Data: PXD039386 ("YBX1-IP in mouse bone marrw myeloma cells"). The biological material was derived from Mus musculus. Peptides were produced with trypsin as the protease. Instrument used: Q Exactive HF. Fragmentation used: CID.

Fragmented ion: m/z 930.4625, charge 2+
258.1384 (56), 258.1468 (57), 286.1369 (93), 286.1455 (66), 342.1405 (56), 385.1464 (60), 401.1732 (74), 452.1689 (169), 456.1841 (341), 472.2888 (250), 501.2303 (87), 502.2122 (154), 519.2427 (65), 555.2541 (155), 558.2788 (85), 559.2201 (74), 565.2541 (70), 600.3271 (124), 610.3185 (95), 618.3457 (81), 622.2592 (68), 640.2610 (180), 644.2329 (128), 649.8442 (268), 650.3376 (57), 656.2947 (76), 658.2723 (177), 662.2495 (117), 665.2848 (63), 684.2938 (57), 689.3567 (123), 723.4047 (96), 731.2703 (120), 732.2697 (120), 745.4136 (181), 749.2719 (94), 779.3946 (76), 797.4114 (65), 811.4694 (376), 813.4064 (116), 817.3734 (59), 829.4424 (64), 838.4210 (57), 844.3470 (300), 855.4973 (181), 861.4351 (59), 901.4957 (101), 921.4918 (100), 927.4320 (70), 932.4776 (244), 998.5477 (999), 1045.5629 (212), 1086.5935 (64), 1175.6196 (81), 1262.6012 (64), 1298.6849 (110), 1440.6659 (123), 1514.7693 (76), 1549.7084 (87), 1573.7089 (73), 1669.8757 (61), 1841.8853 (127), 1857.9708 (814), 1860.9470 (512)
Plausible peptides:
* [+57.0215]-DIDTC[+57.0215]SIPGVDQLIEK	likely
* D[+57.0215]IDTC[+57.0215]SIPGVDQLIEK	unlikely
Peak assignments (best match): y9 = 998.5477 | b7-H2O = 844.3470 | y6 = 745.4136 | b4 = 502.2122 | b5-H2O = 644.2329 | b6-H2O = 731.2703 | b5 = 662.2495 | y8 = 901.4957 | internal-PGVDQL = 610.3185 | b6 = 749.2719 | b2 = 286.1369 | b3 = 401.1732 | y15-H2O = 1669.8757 | a2 = 258.1468